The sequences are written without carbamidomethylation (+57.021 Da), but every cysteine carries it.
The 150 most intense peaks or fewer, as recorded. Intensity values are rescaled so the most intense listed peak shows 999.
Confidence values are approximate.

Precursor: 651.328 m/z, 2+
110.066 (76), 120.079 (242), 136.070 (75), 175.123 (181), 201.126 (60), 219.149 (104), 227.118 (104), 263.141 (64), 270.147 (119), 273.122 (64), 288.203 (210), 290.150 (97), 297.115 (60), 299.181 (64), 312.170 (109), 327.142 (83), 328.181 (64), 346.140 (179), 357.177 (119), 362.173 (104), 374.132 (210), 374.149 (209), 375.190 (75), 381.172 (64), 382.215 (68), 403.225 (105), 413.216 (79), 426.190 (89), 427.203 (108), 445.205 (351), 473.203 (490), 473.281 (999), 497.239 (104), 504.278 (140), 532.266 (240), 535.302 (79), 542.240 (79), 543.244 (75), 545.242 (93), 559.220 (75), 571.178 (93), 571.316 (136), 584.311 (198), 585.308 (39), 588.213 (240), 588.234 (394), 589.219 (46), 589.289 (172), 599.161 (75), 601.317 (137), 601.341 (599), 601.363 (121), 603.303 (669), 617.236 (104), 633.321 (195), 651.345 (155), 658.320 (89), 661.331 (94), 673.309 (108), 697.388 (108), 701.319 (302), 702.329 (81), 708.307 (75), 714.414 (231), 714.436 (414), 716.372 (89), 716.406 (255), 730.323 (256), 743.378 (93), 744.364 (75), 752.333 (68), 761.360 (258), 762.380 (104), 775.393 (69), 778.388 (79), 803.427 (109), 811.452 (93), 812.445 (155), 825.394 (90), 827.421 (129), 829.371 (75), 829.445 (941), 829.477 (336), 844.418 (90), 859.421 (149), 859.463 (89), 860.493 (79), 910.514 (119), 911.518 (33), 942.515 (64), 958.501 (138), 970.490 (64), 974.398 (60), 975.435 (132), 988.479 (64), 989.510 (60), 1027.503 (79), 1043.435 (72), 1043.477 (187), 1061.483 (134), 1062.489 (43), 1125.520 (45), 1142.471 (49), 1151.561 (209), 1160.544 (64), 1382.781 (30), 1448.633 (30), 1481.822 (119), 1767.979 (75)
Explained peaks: 473.281 = y(4) | 829.445 = y(7) | 601.341 = y(5) | 473.203 = b(4) | 714.436 = y(6) | 588.234 = b(5) | 445.205 = a(4) | 701.319 = b(6) | 120.079 = imm F | 288.203 = y(2) | 374.132 = b(3) | 584.311 = y(5)-NH3 | 346.140 = a(3) | 357.177 = DLQ internal | 910.514 = y(8)-H2O | 697.388 = y(6)-NH3 | 362.173 = DFV internal | 811.452 = y(7)-H2O | 702.329 = b(6)+i | 829.371 = b(7) | 911.518 = y(8)-H2O+i
Proposed peptide: (pyro)-QDFVDLQGQLR
Estimated confidence: almost certain
PTMs: cyclisation to pyroglutamate on the N-terminus
Molecular formula: C57H88N16O19
Monoisotopic mass: 1300.6412 Da
Cleavages seen: 6 of 10
Precursor neutral mass: 1300.641 Da

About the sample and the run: Sample: Mus musculus. Conditions of this sample: run type: fraction series; material: cardiac mitochondria; extract: SDS-PAGE in-gel tryptic digest. Enzyme: trypsin. Note that the instrument was TripleTOF 5600.